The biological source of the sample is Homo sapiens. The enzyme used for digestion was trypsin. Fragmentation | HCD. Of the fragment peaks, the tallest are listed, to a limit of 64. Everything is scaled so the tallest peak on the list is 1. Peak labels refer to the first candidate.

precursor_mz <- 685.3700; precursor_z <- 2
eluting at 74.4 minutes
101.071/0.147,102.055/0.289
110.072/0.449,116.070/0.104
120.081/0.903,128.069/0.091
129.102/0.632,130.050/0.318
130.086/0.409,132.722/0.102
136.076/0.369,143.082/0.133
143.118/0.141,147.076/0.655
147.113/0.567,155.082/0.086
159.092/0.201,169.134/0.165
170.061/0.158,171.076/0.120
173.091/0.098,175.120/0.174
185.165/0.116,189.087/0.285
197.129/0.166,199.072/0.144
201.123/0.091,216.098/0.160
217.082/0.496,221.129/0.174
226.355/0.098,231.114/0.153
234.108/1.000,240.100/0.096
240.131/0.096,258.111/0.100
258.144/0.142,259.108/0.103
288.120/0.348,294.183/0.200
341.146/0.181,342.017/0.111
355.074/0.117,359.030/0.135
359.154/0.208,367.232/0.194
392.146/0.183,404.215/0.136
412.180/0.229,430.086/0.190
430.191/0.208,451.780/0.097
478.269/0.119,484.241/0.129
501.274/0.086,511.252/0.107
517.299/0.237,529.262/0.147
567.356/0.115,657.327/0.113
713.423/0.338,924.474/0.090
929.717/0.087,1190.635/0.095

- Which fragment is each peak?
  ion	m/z
y(1)	147.08
y(2)	234.11
y(4)	404.22
y(5)	517.30
y(7)	713.42
b(2)	217.08
b(3)	288.12
b(4)	359.15
b(5)	430.19
b(6)	529.26
b(7)	657.33
y(1)-NH3	130.05
y(2)-H2O	216.10
b(2)-H2O	199.07
b(4)-H2O	341.15
b(5)-H2O	412.18
b(6)-H2O	511.25
a(2)	189.09
internal GIS	258.14
internal PVIG	367.23
immonium Q	101.07
immonium E	102.06

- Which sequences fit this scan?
  #1 SEAAAVQPVIGISQ (prob. 0.99)

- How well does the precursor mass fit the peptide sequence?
  Error +0.4 ppm vs. calculated m/z 685.3697.

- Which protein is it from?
  Phosphoinositide-3-kinase-interacting protein 1 (PIK3IP1, Q96FE7), residues 141 to 154.

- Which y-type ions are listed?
  y1, y2, y4, y5 and y7.

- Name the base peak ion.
  The identity of the m/z 234.108 peak is y(2): the last 2 residues (SQ), charge 1+.